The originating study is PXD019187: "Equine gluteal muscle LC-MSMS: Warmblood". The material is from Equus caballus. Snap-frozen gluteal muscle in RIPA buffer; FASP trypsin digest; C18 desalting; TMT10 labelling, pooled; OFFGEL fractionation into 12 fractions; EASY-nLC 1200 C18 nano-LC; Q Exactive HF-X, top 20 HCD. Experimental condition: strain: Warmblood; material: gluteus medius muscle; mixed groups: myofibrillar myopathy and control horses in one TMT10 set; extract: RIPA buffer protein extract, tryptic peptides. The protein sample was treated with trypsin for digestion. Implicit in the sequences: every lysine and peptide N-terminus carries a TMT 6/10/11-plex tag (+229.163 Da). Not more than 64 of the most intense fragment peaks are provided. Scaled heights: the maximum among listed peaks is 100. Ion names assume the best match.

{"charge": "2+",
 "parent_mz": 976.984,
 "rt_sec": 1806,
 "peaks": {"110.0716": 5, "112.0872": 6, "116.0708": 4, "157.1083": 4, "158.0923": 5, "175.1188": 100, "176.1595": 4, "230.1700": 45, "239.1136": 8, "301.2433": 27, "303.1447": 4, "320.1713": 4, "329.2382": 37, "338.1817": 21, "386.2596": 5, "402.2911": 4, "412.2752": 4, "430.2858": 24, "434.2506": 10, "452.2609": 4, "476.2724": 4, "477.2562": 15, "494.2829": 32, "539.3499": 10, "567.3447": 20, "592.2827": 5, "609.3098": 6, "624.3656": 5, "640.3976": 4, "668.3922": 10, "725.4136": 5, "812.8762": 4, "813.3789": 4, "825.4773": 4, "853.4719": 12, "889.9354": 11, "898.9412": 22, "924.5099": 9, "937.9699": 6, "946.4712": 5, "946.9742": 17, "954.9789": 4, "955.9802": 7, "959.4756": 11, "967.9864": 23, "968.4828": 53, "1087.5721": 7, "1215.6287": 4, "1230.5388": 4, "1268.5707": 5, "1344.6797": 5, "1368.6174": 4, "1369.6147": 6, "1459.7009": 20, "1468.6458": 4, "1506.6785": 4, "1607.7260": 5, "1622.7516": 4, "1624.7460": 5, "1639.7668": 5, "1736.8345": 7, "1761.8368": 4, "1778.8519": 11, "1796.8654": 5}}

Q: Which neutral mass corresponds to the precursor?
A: M = (m/z − 1.00728) × 2 = 1951.953 Da.

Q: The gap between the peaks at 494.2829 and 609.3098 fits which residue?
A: The gap comes to 115.0269. The residue that fits is aspartate (D), residue mass 115.0269.

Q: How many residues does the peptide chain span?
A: Residues: 15.

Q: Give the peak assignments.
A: 110.07 = immonium H, 112.09 = immonium R-NH3, 157.11 = y1-H2O, 158.09 = y1-NH3, 175.12 = y1, 230.17 = whole tag, 239.11 = internal-TH, 301.24 = a1, 320.17 = internal-YR, 329.24 = b1, 402.29 = a2, 412.28 = b2-H2O, 430.29 = b2, 476.27 = y3-H2O, 477.26 = y3-NH3, 494.28 = y3, 539.35 = a3, 567.34 = b3, 592.28 = y4-NH3, 609.31 = y4, 640.40 = a4, 668.39 = b4, 725.41 = b5, 812.88 = y14 2+, 813.38 = y14 2+ isotope, 825.48 = a6, 853.47 = b6, 889.94 = b14 2+, 924.51 = b7, 967.99 = parent-H2O 2+, 968.48 = parent-NH3 2+, 1087.57 = b8, 1215.63 = b10, 1268.57 = y11-NH3, 1344.68 = b11, 1368.62 = y12-H2O, 1369.61 = y12-NH3, 1459.70 = b12, 1506.68 = y13-NH3, 1607.73 = y14-NH3, 1622.75 = b13, 1624.75 = y14, 1761.84 = b14-NH3, 1778.85 = b14

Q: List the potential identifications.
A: {"VTHTGQAYGAEDYRR": "confident, 99%"}

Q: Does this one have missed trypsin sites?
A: Missed cleavage count: 1; located after R14.

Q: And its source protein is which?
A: NADH dehydrogenase [ubiquinone] iron-sulfur protein 6, mitochondrial (NDUFS6, F6XVS1), residues 172 to 186.